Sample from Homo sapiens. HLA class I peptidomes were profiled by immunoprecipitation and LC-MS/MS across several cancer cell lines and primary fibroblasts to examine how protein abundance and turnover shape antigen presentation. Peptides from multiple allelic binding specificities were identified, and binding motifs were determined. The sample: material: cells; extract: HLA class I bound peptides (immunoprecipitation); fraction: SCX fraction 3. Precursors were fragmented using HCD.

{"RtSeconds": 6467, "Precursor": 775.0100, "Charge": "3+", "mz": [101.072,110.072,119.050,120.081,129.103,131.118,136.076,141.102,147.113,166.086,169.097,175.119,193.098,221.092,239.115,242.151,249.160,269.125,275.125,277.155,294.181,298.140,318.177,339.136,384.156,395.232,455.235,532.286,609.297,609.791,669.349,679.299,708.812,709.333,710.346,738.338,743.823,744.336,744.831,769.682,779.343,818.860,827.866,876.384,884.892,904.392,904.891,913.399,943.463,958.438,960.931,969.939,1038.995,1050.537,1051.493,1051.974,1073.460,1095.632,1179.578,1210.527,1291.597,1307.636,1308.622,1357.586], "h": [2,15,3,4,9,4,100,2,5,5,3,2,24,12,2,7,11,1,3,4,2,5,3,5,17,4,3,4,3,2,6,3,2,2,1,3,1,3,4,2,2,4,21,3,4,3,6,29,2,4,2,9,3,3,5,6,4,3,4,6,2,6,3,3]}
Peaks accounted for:
147.113	y1
294.181	y2
395.232	y3
532.286	y4
669.349	y5
958.438	y8
1073.460	y9
1210.527	y10
1357.586	y11
679.299	y11²⁺
743.823	y12²⁺
779.343	y13²⁺
827.866	y14²⁺
884.892	y15²⁺
913.399	y16²⁺
969.939	y17²⁺
221.092	b2
384.156	b3
129.103	y1-H2O
277.155	y2-NH3
818.860	y14-H2O²⁺
876.384	y15-NH3²⁺
904.392	y16-H2O²⁺
904.891	y16-NH3²⁺
960.931	y17-H2O²⁺
193.098	a2
141.102	PA-CO internal
169.097	PA internal
239.115	HT internal
269.125	GNP internal
275.125	HH internal
298.140	PAE internal
110.072	imm(H)
120.081	imm(F)
136.076	imm(Y)
Candidate sequences:
* GYYLGNPAEFHDSSDHHTFK picked at isotope +1 (90%)
Formula: C105H140N28O33
Monoisotopic mass: 2321.0138 Da
Share of listed intensity explained: 76%
Cleavages seen: 16 of 19
Protein match: Reticulocalbin-1 (RCN1, Q15293)
Location: 146-165
Protein's organism: Homo sapiens
Residues whose order the peaks leave open: G1-Y2, S13-D15